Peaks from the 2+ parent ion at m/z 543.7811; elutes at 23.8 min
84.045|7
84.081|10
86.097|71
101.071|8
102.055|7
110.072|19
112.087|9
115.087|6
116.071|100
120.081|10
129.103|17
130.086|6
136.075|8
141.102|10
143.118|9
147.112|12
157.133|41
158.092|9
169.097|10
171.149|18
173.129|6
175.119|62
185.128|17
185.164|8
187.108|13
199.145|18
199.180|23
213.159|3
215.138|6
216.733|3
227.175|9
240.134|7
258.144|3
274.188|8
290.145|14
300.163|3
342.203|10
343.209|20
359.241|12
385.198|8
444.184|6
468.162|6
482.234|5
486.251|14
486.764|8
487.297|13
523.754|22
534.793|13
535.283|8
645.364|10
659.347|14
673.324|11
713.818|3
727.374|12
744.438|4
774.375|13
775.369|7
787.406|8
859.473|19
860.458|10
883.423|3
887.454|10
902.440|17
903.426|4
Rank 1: AIDQGDAGALR
Chance of being right: 99%
Mods: none | Elemental formula: C44H75N15O17 | Precursor mass error: +1.0 ppm | Protein: SnoaL-like domain-containing protein (FRAAL3060, Q0RLA1) | Residues: 27-37 | Precursor neutral mass: 1085.548 Da | Residues whose order the peaks leave open: A1-I2, G5-D6, A7-G8, A9-L10
Peaks accounted for:
84.045|7 [immonium Q-NH3]
84.081|10 [unknown]
86.097|71 [immonium L/I]
101.071|8 [immonium Q]
102.055|7 [unknown]
110.072|19 [unknown]
112.087|9 [immonium R-NH3]
115.087|6 [unknown]
116.071|100 [unknown]
120.081|10 [unknown]
129.103|17 [unknown]
130.086|6 [unknown]
136.075|8 [unknown]
141.102|10 [unknown]
143.118|9 [unknown]
147.112|12 [unknown]
157.133|41 [a2]
158.092|9 [y1-NH3]
169.097|10 [unknown]
171.149|18 [unknown]
173.129|6 [unknown]
175.119|62 [y1]
185.128|17 [b2]
185.164|8 [unknown]
187.108|13 [unknown]
199.145|18 [unknown]
199.180|23 [unknown]
213.159|3 [unknown]
215.138|6 [unknown]
216.733|3 [unknown]
227.175|9 [unknown]
240.134|7 [unknown]
258.144|3 [unknown]
274.188|8 [unknown]
290.145|14 [unknown]
300.163|3 [unknown]
342.203|10 [unknown]
343.209|20 [unknown]
359.241|12 [y3]
385.198|8 [y8-H2O++]
444.184|6 [unknown]
468.162|6 [unknown]
482.234|5 [unknown]
486.251|14 [unknown]
486.764|8 [unknown]
487.297|13 [y5]
523.754|22 [unknown]
534.793|13 [unknown]
535.283|8 [unknown]
645.364|10 [unknown]
659.347|14 [y7]
673.324|11 [unknown]
713.818|3 [unknown]
727.374|12 [unknown]
744.438|4 [unknown]
774.375|13 [unknown]
775.369|7 [unknown]
787.406|8 [y8]
859.473|19 [unknown]
860.458|10 [unknown]
883.423|3 [unknown]
887.454|10 [unknown]
902.440|17 [y9]
903.426|4 [unknown]

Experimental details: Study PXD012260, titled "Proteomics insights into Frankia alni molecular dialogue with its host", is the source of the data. Sample origin: Frankia alni ACN14a. Sample conditions: strain: ACN14a. Enzyme: trypsin. The mass spectrometer was Q Exactive.